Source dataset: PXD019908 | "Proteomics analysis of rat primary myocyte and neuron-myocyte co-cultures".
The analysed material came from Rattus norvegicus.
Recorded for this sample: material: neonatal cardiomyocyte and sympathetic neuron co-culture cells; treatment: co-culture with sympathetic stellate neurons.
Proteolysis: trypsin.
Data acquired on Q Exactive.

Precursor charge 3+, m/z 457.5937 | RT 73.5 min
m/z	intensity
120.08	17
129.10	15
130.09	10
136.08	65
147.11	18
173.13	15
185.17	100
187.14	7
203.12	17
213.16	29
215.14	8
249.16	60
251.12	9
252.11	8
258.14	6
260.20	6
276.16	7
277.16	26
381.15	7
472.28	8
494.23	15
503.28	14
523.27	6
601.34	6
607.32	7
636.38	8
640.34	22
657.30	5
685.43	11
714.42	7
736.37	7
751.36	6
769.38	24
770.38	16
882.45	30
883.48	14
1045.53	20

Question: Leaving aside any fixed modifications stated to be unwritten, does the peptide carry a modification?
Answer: No modifications to list.

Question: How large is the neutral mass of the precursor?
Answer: A neutral mass of 1369.759 Da follows from (m/z − 1.00728) × 3.

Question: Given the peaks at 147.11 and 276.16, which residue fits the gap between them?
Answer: A difference of 129.05 is observed; it matches glutamate (E), residue mass 129.04.

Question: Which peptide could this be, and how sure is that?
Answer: LVIYLEHNLEK, probability 99%

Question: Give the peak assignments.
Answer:
y1-H2O 129.10
y1-NH3 130.09
immonium Y 136.08
y1 147.11
a2 185.17
b2 213.16
internal IY-CO 249.16
internal HN 252.11
y2-H2O 258.14
y2 276.16
internal IY 277.16
internal EHN 381.15
y4 503.28
y8++ 523.27
y5 640.34
y6-H2O 751.36
y6 769.38
y7 882.45
y8 1045.53

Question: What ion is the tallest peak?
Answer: mz=185.17; ion=a2; description=the first 2 residues (LV), charge 1+, minus CO

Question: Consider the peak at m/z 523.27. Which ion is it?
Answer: The ion y8++ accounts for m/z 523.27: the last 8 residues (YLEHNLEK), charge 2+.

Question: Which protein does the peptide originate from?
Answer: Prosaposin (Psap, P10960), residues 445 to 455.